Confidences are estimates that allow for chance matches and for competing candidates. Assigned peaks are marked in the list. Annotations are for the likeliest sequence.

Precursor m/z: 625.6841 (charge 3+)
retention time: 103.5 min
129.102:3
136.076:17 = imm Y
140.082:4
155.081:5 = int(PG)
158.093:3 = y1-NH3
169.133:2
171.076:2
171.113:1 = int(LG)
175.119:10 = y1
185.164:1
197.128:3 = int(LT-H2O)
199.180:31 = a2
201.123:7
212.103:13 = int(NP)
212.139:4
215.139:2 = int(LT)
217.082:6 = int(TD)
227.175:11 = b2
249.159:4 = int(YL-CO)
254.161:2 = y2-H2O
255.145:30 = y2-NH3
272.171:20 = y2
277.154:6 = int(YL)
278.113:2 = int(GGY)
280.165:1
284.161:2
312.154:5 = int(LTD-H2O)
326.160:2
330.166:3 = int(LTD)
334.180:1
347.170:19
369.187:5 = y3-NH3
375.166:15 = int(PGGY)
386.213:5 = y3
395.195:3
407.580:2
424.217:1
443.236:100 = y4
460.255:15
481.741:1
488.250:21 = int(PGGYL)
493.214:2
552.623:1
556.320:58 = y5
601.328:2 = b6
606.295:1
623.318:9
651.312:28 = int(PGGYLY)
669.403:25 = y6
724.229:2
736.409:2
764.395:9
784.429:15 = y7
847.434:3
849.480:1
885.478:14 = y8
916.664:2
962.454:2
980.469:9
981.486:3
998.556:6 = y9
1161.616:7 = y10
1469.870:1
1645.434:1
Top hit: LLPGGYLYLTDILGNPR, 99%
Mods: none
Formula: C88H139N21O24
Monoisotopic mass: 1874.0302 Da
Precursor error: +0.2 ppm
Matched intensity: 80%
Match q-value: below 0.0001
Organism: Priestia megaterium
Neutral mass: 1874.030 Da

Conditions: Species: Priestia megaterium NBRC 15308 = ATCC 14581. The sample: strain: NBRC 15308 (ATCC 14581). The proteins underwent trypsin digestion. Data acquired on Q Exactive.